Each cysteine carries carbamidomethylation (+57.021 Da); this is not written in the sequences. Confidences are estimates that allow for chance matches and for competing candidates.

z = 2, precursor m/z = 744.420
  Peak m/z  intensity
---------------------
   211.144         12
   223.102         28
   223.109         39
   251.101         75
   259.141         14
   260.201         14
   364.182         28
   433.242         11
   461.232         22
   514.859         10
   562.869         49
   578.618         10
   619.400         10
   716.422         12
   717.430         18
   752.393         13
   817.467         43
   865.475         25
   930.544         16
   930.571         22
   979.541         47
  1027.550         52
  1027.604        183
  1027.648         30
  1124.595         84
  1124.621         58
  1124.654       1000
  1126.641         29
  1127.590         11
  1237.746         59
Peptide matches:
- SYLPPLTVEDLLK | 99%
PTMs: none
Monoisotopic mass: 1486.8283 Da
Explained intensity: 75%
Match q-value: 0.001
Observed mass: 1486.825 Da
Termini: one end was not made by the enzyme
Residues whose order the peaks leave open: S1-Y2, V8-L11, L12-K13
Ion assignments:
y2: 260.201
y6: 716.422
y7: 817.467
y8: 930.544
y9: 1027.604
y10: 1124.654
y11: 1237.746
b2: 251.101
b3: 364.182
b4: 461.232
a2: 223.109
a4: 433.242
int LP: 211.144

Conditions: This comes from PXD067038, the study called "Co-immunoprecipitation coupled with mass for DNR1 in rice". The biological material was derived from Oryza sativa. Sample details: strain: Zhonghua 11; genotype: pAct::DNR1-Flag transgenic; treatment: anti-Flag co-immunoprecipitation of DNR1-Flag; extract: anti-Flag immunoprecipitate, gel band. Digestion protease: trypsin. Fragment spectra were generated by CID and measured on autoflex.